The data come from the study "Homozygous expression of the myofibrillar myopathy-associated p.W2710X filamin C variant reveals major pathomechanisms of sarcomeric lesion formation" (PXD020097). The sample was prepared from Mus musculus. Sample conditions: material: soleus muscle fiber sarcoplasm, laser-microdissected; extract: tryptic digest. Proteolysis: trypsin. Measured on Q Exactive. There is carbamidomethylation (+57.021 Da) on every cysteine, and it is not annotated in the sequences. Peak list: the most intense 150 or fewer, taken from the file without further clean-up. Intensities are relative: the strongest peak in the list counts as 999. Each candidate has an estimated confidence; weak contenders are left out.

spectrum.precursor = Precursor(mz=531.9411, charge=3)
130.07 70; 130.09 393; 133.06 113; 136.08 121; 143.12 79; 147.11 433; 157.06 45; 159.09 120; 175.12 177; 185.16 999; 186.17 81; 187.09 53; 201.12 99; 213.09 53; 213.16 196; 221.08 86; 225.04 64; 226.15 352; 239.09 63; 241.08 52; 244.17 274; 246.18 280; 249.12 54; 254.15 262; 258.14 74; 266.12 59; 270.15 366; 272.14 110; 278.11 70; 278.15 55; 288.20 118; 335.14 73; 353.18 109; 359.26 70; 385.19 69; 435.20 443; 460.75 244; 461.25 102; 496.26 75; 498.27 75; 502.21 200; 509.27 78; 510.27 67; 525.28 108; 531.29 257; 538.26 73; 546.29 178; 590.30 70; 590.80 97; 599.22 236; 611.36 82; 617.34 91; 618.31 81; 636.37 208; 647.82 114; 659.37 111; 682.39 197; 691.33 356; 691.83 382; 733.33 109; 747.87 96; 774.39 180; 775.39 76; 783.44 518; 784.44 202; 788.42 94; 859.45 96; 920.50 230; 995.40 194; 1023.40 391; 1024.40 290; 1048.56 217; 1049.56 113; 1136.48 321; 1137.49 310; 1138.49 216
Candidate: VLSN(deam)MGAHFGGYLVK
Estimated confidence: very strong
Elemental formula: C73H112N18O20S
Calculated monoisotopic mass: 1592.8021 Da
Precursor error: -0.4 ppm
Explained intensity: 43%
Bonds covered: 11 of 14
Source protein: Troponin T, slow skeletal muscle (Tnnt1, O88346)
Taxon: Mus musculus
Order not fixed by the main ion series: G6-A7, G10-Y12
Annotated peaks: a2 = 185.16; y7 = 783.44; y1 = 147.11; y1-NH3 = 130.09; y13^2 13C = 691.83; y13^2 = 691.33; y2 = 246.18; y8^2 = 460.75; y8 = 920.50; y10 = 1048.56; y6 = 636.37; y7 13C = 784.44; b2 = 213.16; Y immonium = 136.08; y12^2 = 647.82; y10 13C = 1049.56; y8^2 13C = 461.25; y11^2 13C = 590.80; y14^2 = 747.87; a2 13C = 186.17; y3 = 359.26; y11^2 = 590.30; GGY internal = 278.11; GAH internal = 266.12